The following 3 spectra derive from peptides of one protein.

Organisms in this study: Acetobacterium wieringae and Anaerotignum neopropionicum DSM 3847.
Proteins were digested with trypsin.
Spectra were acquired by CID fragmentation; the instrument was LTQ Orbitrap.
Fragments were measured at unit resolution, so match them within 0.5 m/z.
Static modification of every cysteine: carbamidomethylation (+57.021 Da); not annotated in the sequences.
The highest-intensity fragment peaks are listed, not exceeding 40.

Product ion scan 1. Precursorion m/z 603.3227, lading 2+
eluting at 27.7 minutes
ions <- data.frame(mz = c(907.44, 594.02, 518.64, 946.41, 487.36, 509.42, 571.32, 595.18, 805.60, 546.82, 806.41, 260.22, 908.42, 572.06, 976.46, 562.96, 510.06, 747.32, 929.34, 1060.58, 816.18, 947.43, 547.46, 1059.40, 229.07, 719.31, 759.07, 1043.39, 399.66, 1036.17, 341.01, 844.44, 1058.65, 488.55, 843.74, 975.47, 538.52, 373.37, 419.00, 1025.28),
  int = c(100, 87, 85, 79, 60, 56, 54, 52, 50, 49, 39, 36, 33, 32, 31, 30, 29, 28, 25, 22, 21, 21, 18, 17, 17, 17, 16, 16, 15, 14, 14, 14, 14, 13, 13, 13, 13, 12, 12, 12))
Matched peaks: 260.22 = y2; 373.37 = y3; 487.36 = y4; 747.32 = y6; 907.44 = y7; 518.64 = y8++; 546.82 = y9++; 719.31 = b6; 946.41 = b8; 1059.40 = b9; 816.18 = b7-NH3; 929.34 = b8-NH3; 594.02 = prec-H2O++; 488.55 = y4 isotope; 908.42 = y7 isotope; 947.43 = b8 isotope
Sequence: IGQCM(ox)INILK (99%)

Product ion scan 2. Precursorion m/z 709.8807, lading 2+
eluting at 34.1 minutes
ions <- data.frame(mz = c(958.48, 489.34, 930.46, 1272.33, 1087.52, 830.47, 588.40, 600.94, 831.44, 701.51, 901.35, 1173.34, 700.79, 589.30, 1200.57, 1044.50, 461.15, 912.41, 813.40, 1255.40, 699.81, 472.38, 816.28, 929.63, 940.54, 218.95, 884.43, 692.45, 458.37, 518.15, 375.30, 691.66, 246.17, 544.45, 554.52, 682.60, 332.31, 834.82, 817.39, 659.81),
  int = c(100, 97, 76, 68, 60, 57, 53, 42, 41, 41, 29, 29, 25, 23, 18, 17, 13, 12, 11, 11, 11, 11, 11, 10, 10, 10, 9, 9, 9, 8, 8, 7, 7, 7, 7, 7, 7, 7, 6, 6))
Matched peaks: 246.17 = y2; 375.30 = y3; 489.34 = y4; 588.40 = y5; 830.47 = y7; 901.35 = y8; 958.48 = y9; 1087.52 = y10; 544.45 = y10++; 1200.57 = y11; 600.94 = y11++; 218.95 = b2; 332.31 = b3; 461.15 = b4; 518.15 = b5; 589.30 = b6; 930.46 = b9; 1044.50 = b10; 884.43 = y8-NH3; 940.54 = y9-H2O; 912.41 = b9-H2O; 813.40 = b8-H2O or y7-NH3; 700.79 = prec-H2O++
Sequence: AFLEGAELVNEVK (99%)

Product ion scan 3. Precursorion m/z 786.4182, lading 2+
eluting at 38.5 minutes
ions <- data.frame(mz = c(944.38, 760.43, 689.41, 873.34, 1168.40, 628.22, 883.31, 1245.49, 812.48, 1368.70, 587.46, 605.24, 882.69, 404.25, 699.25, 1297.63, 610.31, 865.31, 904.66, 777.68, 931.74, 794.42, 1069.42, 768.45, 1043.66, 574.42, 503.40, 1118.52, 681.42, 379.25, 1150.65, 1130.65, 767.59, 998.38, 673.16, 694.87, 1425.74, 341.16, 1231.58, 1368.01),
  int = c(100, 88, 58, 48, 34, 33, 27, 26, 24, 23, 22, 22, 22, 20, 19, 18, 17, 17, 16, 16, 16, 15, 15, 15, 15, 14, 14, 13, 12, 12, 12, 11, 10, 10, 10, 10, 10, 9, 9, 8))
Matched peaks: 404.25 = y4; 503.40 = y5; 574.42 = y6; 689.41 = y7; 760.43 = y8; 873.34 = y9; 944.38 = y10; 1043.66 = y11; 1130.65 = y12; 1245.49 = y13; 628.22 = b7; 699.25 = b8; 812.48 = b9; 883.31 = b10; 998.38 = b11; 1069.42 = b12; 1168.40 = b13; 1297.63 = b14; 1368.70 = b15; 1425.74 = b16; 610.31 = b7-H2O; 794.42 = b9-H2O; 865.31 = b10-H2O; 1150.65 = b13-H2O
Sequence: GGLVDSVALADAVEAGK (99%)

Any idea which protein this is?
D-lactate dehydrogenase (ldhA, A0A136WBX3, Anaerotignum neopropionicum).

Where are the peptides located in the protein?
IGQCMINILK (155-164), GGLVDSVALADAVEAGK (232-248), AFLEGAELVNEVK (314-326).

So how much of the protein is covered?
That is 40 of 326 residues, so 12%.